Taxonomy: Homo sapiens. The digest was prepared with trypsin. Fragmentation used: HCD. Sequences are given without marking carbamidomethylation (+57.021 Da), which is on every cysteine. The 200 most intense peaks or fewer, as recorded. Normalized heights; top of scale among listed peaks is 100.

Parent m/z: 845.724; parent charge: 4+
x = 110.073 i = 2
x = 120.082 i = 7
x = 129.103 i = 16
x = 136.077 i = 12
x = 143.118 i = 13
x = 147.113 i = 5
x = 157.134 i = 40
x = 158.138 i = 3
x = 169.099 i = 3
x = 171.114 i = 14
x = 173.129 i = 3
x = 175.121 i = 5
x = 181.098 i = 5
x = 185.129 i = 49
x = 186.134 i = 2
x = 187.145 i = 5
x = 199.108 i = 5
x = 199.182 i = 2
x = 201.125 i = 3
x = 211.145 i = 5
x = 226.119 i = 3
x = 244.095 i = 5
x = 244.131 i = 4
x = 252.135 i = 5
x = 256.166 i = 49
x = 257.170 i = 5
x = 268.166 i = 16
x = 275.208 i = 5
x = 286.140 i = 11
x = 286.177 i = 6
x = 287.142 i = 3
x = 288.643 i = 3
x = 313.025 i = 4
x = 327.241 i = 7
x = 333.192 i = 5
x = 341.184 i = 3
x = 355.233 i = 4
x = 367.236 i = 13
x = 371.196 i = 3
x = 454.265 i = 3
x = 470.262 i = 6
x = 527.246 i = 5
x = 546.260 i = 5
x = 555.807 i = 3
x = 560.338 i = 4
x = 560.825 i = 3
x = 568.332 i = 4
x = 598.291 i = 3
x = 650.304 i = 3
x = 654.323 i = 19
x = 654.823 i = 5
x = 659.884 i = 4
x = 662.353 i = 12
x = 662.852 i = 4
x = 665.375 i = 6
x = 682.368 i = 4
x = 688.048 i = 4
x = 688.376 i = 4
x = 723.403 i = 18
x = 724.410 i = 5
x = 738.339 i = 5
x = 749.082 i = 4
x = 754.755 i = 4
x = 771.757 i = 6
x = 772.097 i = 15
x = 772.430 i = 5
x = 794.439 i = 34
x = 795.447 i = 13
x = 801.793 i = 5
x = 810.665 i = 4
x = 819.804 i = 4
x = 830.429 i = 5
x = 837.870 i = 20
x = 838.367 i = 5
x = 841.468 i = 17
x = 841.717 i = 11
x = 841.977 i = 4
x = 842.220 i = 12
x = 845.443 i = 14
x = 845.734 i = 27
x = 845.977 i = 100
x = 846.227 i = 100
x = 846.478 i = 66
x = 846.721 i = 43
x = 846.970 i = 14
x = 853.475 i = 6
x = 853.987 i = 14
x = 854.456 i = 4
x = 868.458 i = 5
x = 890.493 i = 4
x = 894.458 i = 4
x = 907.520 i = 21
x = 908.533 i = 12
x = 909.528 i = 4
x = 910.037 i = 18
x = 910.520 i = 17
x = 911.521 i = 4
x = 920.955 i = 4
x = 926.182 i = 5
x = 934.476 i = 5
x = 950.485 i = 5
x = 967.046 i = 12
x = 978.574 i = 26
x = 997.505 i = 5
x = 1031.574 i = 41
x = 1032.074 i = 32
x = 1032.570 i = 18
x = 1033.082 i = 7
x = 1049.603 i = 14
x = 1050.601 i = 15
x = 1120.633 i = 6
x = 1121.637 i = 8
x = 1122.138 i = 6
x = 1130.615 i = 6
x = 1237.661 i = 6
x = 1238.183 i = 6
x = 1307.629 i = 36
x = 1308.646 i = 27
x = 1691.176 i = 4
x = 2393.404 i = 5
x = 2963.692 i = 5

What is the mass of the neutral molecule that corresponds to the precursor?
Subtract 1.00728 from the m/z and multiply the result by 4: 3378.867 Da.

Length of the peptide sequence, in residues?
Length: 33 residues.

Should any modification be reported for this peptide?
Yes: cyclisation to pyroglutamate on the N-terminus.

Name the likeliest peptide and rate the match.
[-17.0265]-QATKDAGTIAGLNVLRIINEPTAAAIAYGLDKK
Probability correct: 99%

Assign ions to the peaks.
129.10: y1-H2O
136.08: imm. Y
147.11: y1
226.12: int(TAA-H2O)
244.10: int(DAG)
244.13: int(TAA)
256.17: int(AAI)
257.17: int(AAI) iso1
268.17: int(TIA-H2O)
275.21: y2
286.14: int(GLD)
286.18: int(TIA)
287.14: int(GLD) iso1
341.18: int(PTAA)
355.23: int(IAGL)
454.27: y8(2+)
470.26: int(IINE)
527.25: b5
560.34: y5
560.83: y11(2+)
598.29: b6
659.88: y13(2+)
662.35: b14(2+)
662.85: b14(2+) iso1
688.05: b20(3+)
723.40: y6
724.41: y6 iso1
738.34: b8-H2O
794.44: y7
795.45: y7 iso1
841.47: precursor-NH3(4+)
841.72: precursor-NH3(4+) iso1
853.48: b17(2+)
890.49: y8-NH3
907.52: y8
910.04: b18(2+)
967.05: b19(2+)
978.57: y9
997.51: b11
1031.57: b20(2+)
1032.07: b20(2+) iso1
1032.57: b20(2+) iso2
1049.60: y10
1050.60: y10 iso1
1120.63: y11
1121.64: y11 iso1
1130.62: b22(2+)

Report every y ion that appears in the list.
y1, y2, y5, y6, y7, y8, y9, y10, y11 and y13.

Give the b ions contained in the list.
b5, b6, b11, b14, b17, b18, b19, b20 and b22.

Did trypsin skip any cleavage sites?
Yes: after K4, R16 and K32 (3 in all).

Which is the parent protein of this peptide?
Heat shock cognate 71 kDa protein (HSPA8, P11142), residues 156 to 188.